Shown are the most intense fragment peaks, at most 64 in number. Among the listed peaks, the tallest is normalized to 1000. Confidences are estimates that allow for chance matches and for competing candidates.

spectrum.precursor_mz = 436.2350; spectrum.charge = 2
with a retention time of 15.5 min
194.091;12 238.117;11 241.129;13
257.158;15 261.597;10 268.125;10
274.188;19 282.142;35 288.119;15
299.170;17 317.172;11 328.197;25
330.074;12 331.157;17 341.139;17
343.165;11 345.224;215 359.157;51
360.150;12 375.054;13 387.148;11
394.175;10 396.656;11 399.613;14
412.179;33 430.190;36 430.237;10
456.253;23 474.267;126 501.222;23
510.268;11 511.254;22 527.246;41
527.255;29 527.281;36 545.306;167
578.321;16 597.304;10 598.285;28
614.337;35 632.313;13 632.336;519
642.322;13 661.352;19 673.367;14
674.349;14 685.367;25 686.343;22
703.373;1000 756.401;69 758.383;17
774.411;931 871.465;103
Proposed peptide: PAASAEAVR, high
Modified residues: none | Precursor error: -0.6 ppm | Explained intensity: 85% | Cleavages seen: 7 of 8 | From protein: 2-oxoglutarate dehydrogenase E1 component (sucA, A0A0H3C4B5) | Species: Caulobacter vibrioides | Observed mass: 870.455 Da | Termini: one end was not made by the enzyme | Order not fixed by the main ion series: V8-R9
Assigned peaks: y2 at 274.188, y3 at 345.224, y4 at 474.267, y5 at 545.306, y6 at 632.336, y7 at 703.373, y8 at 774.411, b6 at 527.246, b7 at 598.285, y2-NH3 at 257.158, y3-NH3 at 328.197, y4-H2O at 456.253, y7-H2O at 685.367, y7-NH3 at 686.343, y8-H2O at 756.401, p at 871.465, int(SAE) at 288.119, int(ASAE) at 359.157

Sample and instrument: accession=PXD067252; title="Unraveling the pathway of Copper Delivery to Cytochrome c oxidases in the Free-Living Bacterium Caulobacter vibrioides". Source species: Caulobacter vibrioides NA1000. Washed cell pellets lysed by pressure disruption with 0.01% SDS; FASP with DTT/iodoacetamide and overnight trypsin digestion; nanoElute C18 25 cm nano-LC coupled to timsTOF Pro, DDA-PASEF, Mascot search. The sample: strain: NA1000; material: whole cells. Proteins were cut into peptides with trypsin. Spectrometer: timsTOF Pro.